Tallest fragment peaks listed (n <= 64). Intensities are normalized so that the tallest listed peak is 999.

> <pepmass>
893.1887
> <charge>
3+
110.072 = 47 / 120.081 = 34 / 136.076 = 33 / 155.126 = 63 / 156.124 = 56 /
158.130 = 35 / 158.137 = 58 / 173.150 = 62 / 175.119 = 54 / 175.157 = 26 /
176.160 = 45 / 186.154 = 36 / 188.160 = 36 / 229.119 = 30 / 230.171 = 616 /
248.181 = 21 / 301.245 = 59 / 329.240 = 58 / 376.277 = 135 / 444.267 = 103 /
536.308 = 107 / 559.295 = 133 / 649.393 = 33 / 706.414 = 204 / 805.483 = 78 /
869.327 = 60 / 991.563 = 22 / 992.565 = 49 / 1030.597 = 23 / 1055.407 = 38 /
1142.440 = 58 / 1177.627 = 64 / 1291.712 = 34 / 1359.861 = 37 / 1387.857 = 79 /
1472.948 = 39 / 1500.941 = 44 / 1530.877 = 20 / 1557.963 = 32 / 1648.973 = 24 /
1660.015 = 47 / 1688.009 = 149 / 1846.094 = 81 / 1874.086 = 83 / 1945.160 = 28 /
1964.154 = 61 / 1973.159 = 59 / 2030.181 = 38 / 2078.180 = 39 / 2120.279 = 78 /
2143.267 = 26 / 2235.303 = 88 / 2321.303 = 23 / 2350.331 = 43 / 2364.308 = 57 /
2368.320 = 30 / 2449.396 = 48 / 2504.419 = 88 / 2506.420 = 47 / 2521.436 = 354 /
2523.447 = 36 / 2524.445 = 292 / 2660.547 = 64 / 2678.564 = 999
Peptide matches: {"[+229.1629]-VDDNK[+229.1629]K[+229.1629]LGEWVGLC[+57.0215]K[+229.1629]": "confident, 99%"}
Intensity explained: 33%
Bond coverage: 13 of 14
Identified fragments: 376.277 y1; 536.308 y2; 649.393 y3; 706.414 y4; 805.483 y5; 991.563 y6; 1177.627 y8; 329.240 b1; 444.267 b2; 559.295 b3; 1030.597 b5; 1387.857 b6; 1500.941 b7; 1557.963 b8; 301.245 a1; 1359.861 a6; 1472.948 a7; 230.171 tag ion

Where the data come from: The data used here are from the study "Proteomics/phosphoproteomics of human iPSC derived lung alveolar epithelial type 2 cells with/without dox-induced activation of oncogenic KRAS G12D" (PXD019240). The sample is from Homo sapiens. Enzyme: trypsin. Measurements were performed with Q Exactive HF-X as the instrument. Fragment peaks have been charge-reduced to 1+ wherever their charge could be determined.